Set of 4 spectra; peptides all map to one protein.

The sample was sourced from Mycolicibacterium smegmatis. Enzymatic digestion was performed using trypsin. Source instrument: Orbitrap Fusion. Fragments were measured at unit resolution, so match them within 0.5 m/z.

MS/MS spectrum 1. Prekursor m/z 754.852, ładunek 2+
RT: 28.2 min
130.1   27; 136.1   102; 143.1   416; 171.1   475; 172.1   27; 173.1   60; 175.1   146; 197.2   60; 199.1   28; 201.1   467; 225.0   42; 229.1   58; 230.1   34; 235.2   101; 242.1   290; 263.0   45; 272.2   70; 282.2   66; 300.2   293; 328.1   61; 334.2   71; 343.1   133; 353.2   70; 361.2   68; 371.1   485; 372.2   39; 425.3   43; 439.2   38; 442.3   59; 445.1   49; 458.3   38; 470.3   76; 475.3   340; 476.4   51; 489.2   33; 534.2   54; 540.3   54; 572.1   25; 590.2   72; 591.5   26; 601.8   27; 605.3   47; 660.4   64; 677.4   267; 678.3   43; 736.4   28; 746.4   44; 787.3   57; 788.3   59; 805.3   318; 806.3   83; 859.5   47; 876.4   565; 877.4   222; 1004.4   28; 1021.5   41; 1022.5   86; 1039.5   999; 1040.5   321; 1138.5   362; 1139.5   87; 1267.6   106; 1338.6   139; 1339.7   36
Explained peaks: y1 +R at 175.1, y3 +GE at 361.2, y4 +N at 475.3, y5 +D at 590.2, y6 +S at 677.4, y7 +Q at 805.3, y8 +A at 876.4, y9 +Y at 1039.5, y10 +V at 1138.5, y11 +E at 1267.6, y12 +A at 1338.6, b2 +AV at 171.1, b3 +A at 242.1, b4 +E at 371.1, b5 +V at 470.3, y7-H2O at 787.3, y7-NH3 at 788.3, y9-H2O at 1021.5, y9-NH3 at 1022.5, b4-H2O at 353.2, a2 at 143.1, a5 at 442.3, a6 at 605.3, y3-H2O or a4 at 343.1, immonium Y at 136.1, b4 M+1 at 372.2, y4 M+1 at 476.4, y6 M+1 at 678.3, y7 M+1 at 806.3, y8 M+1 at 877.4, y9 M+1 at 1040.5, y10 M+1 at 1139.5, y12 M+1 at 1339.7
Possible identities:
* AVAEVYAQSDNGER	0.99

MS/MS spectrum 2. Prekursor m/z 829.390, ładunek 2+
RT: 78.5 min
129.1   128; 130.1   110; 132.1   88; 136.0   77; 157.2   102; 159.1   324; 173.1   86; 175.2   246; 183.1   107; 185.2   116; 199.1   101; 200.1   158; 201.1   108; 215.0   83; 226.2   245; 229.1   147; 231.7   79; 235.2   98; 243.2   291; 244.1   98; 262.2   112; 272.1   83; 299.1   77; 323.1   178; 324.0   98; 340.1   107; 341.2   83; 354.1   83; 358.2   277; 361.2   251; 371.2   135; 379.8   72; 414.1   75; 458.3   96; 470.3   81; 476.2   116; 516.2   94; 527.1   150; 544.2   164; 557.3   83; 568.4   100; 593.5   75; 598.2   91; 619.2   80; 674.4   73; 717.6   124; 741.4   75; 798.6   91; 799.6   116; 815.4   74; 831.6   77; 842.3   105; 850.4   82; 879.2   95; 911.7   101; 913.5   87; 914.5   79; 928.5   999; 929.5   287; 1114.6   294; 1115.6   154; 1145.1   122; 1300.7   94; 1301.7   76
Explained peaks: y1 +R at 175.2, y2 +S at 262.2, y3 +V at 361.2, y4 +D at 476.2, y7 +NQI at 831.6, y8 +P at 928.5, y9 +W at 1114.6, y10 +W at 1300.7, b2 +NQ at 243.2, b3 +D at 358.2, b4 +W at 544.2, y1-H2O at 157.2, b2-NH3 at 226.2, b3-H2O at 340.1, b4-NH3 at 527.1, a4 at 516.2, a7 at 913.5, immonium W at 159.1, y8 M+1 at 929.5, y9 M+1 at 1115.6, y10 M+1 at 1301.7
Possible identities:
* NQDWWPNQIDVSR	0.99

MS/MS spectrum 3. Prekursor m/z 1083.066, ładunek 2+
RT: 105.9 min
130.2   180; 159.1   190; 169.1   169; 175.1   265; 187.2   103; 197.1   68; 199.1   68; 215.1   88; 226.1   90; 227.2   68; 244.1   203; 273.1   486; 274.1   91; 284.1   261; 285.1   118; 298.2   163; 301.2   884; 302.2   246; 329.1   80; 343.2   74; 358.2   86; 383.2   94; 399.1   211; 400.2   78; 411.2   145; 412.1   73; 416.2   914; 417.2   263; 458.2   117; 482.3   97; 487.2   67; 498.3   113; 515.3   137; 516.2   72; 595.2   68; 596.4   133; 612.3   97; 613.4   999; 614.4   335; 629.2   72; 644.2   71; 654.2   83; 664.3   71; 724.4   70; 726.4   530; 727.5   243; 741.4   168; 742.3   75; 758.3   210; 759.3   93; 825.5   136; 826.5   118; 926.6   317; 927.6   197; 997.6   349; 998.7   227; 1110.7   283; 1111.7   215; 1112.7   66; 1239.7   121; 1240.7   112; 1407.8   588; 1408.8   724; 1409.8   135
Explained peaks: y1 +R at 175.1, y5 at 613.4, y6 +L at 726.4, y7 +V at 825.5, y8 +T at 926.6, y9 +A at 997.6, y10 +L at 1110.7, y11 +E at 1239.7, y13 +PA at 1407.8, b2 +NW at 301.2, b3 +D at 416.2, b4 +V at 515.3, b5 +N at 629.2, b6 +E at 758.3, y5-H2O at 595.2, y5-NH3 at 596.4, b2-NH3 at 284.1, b3-NH3 at 399.1, b5-NH3 at 612.3, b6-NH3 at 741.4, a2 at 273.1, a4 at 487.2, y4-H2O or b4-NH3 at 498.3, immonium W at 159.1, y5 M+1 at 614.4, y6 M+1 at 727.5, b6-NH3 M+1 at 742.3, b6 M+1 at 759.3, y8 M+1 at 927.6, y9 M+1 at 998.7, y10 M+1 at 1111.7, y11 M+1 at 1240.7
Possible identities:
* NWDVNEPAELATVLPVLER	0.99

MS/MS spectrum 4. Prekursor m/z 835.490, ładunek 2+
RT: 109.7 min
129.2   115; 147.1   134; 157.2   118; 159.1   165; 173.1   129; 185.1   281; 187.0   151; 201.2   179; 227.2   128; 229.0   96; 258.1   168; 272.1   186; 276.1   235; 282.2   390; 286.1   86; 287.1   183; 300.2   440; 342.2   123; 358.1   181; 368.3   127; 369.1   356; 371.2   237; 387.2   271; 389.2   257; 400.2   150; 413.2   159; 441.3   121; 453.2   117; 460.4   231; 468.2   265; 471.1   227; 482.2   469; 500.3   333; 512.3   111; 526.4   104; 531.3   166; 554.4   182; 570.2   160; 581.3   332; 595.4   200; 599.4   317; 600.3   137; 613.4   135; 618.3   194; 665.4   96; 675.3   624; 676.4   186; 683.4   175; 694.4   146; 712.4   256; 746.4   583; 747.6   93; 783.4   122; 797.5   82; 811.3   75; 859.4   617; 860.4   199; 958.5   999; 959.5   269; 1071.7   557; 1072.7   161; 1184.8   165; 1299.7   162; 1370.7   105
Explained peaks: y1 +K at 147.1, y2 +E at 276.1, y3 +I at 389.2, y4 +A at 460.4, y5 +A at 531.3, y6 +S at 618.3, y7 +G at 675.3, y8 +A at 746.4, y9 +L at 859.4, y10 +V at 958.5, y11 +I at 1071.7, y12 +L at 1184.8, y13 +D at 1299.7, y14 +A at 1370.7, b2 +VS at 187.0, b3 +L at 300.2, b4 +A at 371.2, b6 +DL at 599.4, b7 +I at 712.4, b8 +V at 811.3, y1-H2O at 129.2, y2-H2O at 258.1, b3-H2O at 282.2, b5-H2O at 468.2, b6-H2O at 581.3, b7-H2O at 694.4, a2 at 159.1, a3 at 272.1, b6 M+1 at 600.3, y7 M+1 at 676.4, y8 M+1 at 747.6, y9 M+1 at 860.4, y10 M+1 at 959.5, y11 M+1 at 1072.7
Possible identities:
* VSLADLIVLAGSAAIEK	0.99

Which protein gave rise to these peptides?
Catalase-peroxidase 2 (katG2, A0QXX7).

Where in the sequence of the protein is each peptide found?
NQDWWPNQIDVSR (41-53), NWDVNEPAELATVLPVLER (512-530), VSLADLIVLAGSAAIEK (545-561), AVAEVYAQSDNGER (714-727).

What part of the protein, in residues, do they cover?
The coverage comes to 63 of 748 residues, or 8%.